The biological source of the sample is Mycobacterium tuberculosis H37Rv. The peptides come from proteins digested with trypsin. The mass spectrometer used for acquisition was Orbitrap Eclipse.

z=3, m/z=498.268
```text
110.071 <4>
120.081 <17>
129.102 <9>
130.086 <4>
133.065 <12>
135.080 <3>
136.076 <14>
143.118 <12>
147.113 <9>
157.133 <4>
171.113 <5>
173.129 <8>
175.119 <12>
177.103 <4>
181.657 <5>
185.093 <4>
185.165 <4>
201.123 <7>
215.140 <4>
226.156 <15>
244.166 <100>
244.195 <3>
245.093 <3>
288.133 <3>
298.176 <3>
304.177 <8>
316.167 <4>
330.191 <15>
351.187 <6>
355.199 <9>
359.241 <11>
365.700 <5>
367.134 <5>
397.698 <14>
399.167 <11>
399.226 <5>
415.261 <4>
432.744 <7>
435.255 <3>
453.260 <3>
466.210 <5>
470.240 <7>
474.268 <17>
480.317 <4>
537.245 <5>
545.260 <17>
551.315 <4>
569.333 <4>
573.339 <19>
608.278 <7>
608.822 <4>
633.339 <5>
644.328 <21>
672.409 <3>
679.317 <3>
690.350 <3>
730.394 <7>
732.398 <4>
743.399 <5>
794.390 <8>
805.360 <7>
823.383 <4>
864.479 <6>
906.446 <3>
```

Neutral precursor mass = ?
1491.782 Da, i.e. (m/z − 1.00728) × 3.

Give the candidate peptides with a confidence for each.
AVTTLTYVVGDEPK, probability 99%

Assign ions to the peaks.
147.11: y1; 244.17: y2; 545.26: y5; 644.33: y6; 743.40: y7; 171.11: b2; 129.10: y1-H2O; 130.09: y1-NH3; 226.16: y2-H2O; 355.20: b4-H2O; 569.33: b6-H2O; 732.40: b7-H2O; 143.12: a2; 136.08: immonium Y
Further peaks fit a co-eluting peptide: DNHVAAAGSVVDALR, charge 3, m/z 498.93; its peaks: 175.12: y1; 359.24: y3; 367.13: b3; 466.21: b4; 474.27: y4; 537.25: b5; 573.34: y5; 608.28: b6; 672.41: y6; 679.32: b7